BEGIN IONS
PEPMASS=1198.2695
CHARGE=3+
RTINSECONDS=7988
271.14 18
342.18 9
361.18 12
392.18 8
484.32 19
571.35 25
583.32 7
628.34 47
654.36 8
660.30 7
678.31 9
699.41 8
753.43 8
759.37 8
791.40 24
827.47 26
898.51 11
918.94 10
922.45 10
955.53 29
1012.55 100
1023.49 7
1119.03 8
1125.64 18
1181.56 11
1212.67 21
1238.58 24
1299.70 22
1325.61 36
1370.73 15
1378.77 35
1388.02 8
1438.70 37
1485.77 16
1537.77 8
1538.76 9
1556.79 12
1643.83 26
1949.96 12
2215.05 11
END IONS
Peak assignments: y4 = 484.32, y5 +S = 571.35, y6 +Q = 699.41, y8 +GA = 827.47, y9 +A = 898.51, y10 +G = 955.53, y11 +G = 1012.55, y12 +I = 1125.64, y13 +S = 1212.67, y14 +S = 1299.70, y15 +A = 1370.73, y16 +D = 1485.77, y17 +A = 1556.79, y18 +S = 1643.83, b3 +AQA = 271.14, b4 +A = 342.18, b6 +LQ = 583.32, b7 +A = 654.36, b8 +V = 753.43, b20^2 = 918.94, b21 +I = 1949.96, b33-H2O^2 = 1438.70
Top candidate: AQAALQAVNALHGGGMGSMAISADASSIGGAGAQSPVLR (high, 99%)
Modifications: none; Formula: C149H250N48O51S2; Error: -0.5 ppm; Cleavages seen: 20 of 38; From protein: Polypyrimidine tract-binding protein 1 (PTBP1, A0A671YY51); Protein positions: 160-198; Organism: Sparus aurata; Observed mass: 3591.787 Da

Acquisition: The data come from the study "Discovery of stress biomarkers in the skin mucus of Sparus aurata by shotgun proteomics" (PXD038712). The sample derives from Sparus aurata. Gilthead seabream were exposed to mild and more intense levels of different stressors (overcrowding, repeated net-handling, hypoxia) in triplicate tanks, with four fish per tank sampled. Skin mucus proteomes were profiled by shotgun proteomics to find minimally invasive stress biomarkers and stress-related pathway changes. Sample conditions: material: skin mucus; treatment: hypoxia. The protease here was trypsin. The spectra were recorded on Q Exactive.